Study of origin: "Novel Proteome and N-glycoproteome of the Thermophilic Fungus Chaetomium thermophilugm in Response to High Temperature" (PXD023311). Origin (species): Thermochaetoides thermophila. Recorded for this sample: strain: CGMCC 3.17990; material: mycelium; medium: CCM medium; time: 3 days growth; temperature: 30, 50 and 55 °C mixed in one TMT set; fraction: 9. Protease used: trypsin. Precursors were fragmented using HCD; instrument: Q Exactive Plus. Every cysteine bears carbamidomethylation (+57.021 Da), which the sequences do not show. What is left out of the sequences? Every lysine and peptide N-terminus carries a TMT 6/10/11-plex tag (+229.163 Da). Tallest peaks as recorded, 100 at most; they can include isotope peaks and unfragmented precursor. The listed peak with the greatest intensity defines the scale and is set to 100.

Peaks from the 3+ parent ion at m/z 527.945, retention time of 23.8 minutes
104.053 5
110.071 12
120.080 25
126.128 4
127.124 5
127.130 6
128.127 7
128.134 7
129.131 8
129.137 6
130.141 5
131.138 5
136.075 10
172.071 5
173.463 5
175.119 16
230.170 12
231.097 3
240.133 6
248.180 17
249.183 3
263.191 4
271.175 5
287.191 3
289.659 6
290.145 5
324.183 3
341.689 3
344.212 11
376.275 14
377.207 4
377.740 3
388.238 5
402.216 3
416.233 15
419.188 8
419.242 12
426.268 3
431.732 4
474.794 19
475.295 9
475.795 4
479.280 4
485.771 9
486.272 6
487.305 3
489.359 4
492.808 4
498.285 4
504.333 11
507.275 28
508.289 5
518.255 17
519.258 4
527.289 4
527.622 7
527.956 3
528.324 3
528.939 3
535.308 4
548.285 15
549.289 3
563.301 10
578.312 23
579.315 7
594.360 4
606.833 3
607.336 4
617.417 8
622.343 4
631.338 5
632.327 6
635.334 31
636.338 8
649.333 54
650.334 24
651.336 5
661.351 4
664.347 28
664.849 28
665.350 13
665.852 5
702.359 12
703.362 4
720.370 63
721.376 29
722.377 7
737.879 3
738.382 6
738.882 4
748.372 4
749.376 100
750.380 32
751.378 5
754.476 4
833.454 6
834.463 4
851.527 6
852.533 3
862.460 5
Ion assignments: 175.119 y1 +R, 419.242 y3 +MI, 548.285 y4 +E, 649.333 y5 +T, 720.370 y6 +A, 833.454 y7 +I, 344.212 b1 +N, 507.275 b2 +Y, 578.312 b3 +A, 635.334 b4 +G, 749.376 b5 +N, 862.460 b6 +I, 271.175 y2-NH3, 402.216 y3-NH3, 702.359 y6-H2O, 479.280 a2, 607.336 a4, 834.463 a6, 172.071 int(GN), 231.097 int(TE), 104.053 immonium M, 136.075 immonium Y, 230.170 tag ion, 126.128 reporter, 127.124 reporter, 127.130 reporter, 128.127 reporter, 128.134 reporter, 129.131 reporter, 129.137 reporter, 130.141 reporter, 131.138 reporter, 549.289 y4 isotope, 579.315 b3 isotope, 636.338 b4 isotope, 650.334 y5 isotope, 651.336 y5 2nd isotope, 703.362 y6-H2O isotope, 721.376 y6 isotope, 722.377 y6 2nd isotope, 750.380 b5 isotope, 751.378 b5 2nd isotope
Likeliest peptide: NYAGNIATEMIR
Estimated confidence: 99%
Mods: only the fixed ones
Calculated monoisotopic mass: 1580.8184 Da
Matched intensity: 59%
Bond coverage: 10 of 11
Observed mass: 1580.813 Da